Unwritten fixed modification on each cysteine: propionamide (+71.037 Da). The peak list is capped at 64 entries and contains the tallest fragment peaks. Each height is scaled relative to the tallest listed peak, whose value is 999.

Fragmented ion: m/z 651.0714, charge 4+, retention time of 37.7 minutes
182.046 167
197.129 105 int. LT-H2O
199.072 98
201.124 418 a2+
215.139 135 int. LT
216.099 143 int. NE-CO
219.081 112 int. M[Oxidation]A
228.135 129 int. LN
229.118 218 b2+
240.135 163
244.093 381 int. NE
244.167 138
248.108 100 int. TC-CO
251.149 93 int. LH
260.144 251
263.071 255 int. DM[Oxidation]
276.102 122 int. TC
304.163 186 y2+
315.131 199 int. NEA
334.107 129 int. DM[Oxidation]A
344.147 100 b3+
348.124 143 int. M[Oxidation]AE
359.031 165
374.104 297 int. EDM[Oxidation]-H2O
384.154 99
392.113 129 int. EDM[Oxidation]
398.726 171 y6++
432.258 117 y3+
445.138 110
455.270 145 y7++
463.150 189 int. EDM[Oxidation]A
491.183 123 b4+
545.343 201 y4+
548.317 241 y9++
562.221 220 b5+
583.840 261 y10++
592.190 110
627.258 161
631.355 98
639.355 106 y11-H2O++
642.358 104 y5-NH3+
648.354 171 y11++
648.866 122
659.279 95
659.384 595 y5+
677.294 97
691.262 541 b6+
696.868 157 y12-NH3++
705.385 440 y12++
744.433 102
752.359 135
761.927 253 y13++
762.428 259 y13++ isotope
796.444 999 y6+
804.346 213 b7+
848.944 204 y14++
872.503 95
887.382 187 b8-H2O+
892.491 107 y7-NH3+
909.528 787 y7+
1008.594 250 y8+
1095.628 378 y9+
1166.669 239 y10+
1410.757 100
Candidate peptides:
* VEDM[Oxidation]AELTCLNEASVLHNLKER [99%]
Modified residues: oxidation on M4 | Monoisotopic mass: 2600.2574 Da | Intensity explained: 83% | Bonds covered: 19 of 21 | Organism: Homo sapiens | Neutral mass: 2600.256 Da

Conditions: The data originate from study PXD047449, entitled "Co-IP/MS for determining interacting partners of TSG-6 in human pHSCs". Taxon: Homo sapiens. Sample details: material: primary hepatic stellate cells; treatment: vehicle (PBS); time: 1 h; extract: anti-His tag co-immunoprecipitation. Peptides were generated by digestion with trypsin. Instrument: Orbitrap Fusion; fragmentation: HCD.